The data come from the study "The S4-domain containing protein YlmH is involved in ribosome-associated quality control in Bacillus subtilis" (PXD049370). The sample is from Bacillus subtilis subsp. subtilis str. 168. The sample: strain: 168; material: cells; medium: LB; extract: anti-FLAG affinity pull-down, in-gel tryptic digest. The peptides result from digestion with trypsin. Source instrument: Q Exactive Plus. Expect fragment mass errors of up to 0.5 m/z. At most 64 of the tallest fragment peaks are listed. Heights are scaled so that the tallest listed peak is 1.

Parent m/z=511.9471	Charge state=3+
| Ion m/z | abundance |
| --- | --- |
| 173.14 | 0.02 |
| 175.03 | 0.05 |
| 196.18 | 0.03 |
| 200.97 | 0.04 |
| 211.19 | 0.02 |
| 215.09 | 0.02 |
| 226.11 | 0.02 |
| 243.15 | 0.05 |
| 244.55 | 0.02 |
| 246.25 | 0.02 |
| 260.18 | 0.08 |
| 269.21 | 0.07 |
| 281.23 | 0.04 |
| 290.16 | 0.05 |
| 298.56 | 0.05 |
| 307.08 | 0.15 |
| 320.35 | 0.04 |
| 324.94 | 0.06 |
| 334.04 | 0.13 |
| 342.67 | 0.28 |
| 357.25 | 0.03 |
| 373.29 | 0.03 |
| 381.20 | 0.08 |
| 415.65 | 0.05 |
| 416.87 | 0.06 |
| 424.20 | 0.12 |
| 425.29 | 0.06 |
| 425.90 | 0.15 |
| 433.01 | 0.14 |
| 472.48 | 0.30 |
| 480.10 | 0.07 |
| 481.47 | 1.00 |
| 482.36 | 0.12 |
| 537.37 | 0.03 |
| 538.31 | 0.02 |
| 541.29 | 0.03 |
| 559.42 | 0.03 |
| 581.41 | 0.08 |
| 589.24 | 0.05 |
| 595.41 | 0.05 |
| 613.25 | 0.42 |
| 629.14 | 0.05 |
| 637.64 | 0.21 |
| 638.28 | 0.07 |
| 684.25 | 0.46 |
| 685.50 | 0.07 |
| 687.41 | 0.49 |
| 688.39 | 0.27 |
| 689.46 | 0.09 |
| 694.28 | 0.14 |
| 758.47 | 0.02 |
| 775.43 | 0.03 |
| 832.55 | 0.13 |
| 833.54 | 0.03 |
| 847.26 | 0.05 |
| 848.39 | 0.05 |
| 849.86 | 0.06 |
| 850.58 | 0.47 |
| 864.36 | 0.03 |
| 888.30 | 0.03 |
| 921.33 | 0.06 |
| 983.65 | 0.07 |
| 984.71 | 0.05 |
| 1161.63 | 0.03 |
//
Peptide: LEQNQAYSNLLLK
Chance of being right: 99%
Elemental formula: C68H112N18O22
Calculated mass: 1532.8199 Da
Mass error: -0.3 ppm
Protein: Probable ribosomal RNA small subunit methyltransferase B (rsmB, P94464)
Species: Bacillus subtilis
Residues whose order the peaks leave open: L1-Q5, S8-L10
Fragment ions:
215.09  a2
260.18  y2
307.08  b5++
334.04  b6-H2O++ or b6-NH3++
342.67  b6++
373.29  y3
424.20  b7++
425.90  y7++
581.41  b10++
613.25  b5
637.64  b11++ or y11-H2O++
684.25  b6
687.41  y6
688.39  y6 isotope
694.28  b12++
832.55  y7-H2O
833.54  y7-H2O isotope
850.58  y7
1161.63  b10